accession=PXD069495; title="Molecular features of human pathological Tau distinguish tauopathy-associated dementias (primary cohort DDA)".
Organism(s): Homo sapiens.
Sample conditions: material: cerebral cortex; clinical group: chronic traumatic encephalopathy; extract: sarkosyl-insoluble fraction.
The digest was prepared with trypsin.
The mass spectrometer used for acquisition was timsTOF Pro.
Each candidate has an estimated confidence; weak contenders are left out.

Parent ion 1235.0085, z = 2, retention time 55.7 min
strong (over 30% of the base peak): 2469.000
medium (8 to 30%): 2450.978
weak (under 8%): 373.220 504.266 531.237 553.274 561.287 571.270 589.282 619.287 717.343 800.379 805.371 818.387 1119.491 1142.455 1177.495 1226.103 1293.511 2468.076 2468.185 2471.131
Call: SVDTSVQTDDEDQDEWDMPTR (90%)
Chemical formula: C99H149N27O45S | Monoisotopic mass: 2467.9922 Da | Bond coverage: 8 of 20 | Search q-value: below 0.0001 | Protein: Protein piccolo (PCLO, Q9Y6V0) | Position in protein: 3467-3487 | Residues the ladder does not order: S1-V6, D9-E11, D12-E15, P19-R21
Fragment matches: y_3 373.220; y_4 504.266; a_6 561.287; b_6-H2O 571.270; b_6 589.282; y_5 619.287; b_7 717.343; b_8-H2O 800.379; y_6 805.371; b_8 818.387; b_11 1177.495; precursor 2469.000